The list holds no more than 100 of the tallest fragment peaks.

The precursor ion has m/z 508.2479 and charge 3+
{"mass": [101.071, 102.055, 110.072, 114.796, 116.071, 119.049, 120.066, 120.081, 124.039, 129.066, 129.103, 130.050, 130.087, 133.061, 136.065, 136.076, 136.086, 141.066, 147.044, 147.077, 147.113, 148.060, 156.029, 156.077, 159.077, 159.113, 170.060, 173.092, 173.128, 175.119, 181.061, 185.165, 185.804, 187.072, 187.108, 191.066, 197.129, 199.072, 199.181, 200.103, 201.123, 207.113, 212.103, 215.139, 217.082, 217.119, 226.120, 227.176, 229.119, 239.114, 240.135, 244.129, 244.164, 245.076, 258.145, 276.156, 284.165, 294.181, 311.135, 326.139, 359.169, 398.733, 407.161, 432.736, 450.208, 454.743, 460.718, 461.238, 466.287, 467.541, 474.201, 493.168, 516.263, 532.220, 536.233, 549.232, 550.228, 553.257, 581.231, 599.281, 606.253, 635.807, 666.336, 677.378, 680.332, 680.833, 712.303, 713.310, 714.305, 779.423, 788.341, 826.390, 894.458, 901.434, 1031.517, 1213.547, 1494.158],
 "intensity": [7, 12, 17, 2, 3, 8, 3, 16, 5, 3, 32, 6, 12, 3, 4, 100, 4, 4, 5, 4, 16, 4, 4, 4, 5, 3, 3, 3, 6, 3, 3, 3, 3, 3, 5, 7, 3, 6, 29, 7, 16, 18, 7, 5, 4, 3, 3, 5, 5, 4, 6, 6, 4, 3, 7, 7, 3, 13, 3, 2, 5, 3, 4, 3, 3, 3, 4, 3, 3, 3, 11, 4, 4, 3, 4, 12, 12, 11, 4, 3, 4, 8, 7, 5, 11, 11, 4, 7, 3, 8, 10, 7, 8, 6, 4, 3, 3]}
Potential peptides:
* YAQEHDLLNYEK: strong, 90%
Modified residues: none | Precursor error: +7.8 ppm | Share of listed intensity explained: 44% | Backbone bonds with an ion: 7 of 11 | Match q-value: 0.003 | Protein match: DUF386 domain-containing protein (GXM18_15280, A0ABX6J9E3) | Species: Blautia producta | Precursor neutral mass: 1521.722 Da | Order not shown by the fragments: A2-E4, N9-Y10
Peak annotations:
- 136.08: imm Y
- 129.10: y1-H2O
- 207.11: a2
- 110.07: imm H
- 147.11: y1
- 102.06: imm E
- 130.09: y1-NH3
- 553.26: y4
- 474.20: b4-H2O
- 680.83: y11++ iso1
- 680.33: y11++
- 779.42: y6
- 635.81: y10-H2O++
- 894.46: y7
- 276.16: y2
- 258.15: y2-H2O
- 101.07: imm Q
- 516.26: y8++
- 536.23: y4-NH3
- 1031.52: y8

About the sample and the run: The sample was sourced from Blautia producta ATCC 27340 = DSM 2950. Sample conditions: strain: DSM 2950; genome: CP039126; material: cells; time: exponential phase; medium: YCFA; extract: low-molecular-weight fraction, basic depletion (ACN/TEAB). Protease for the digest: trypsin. MS/MS fragmentation: HCD.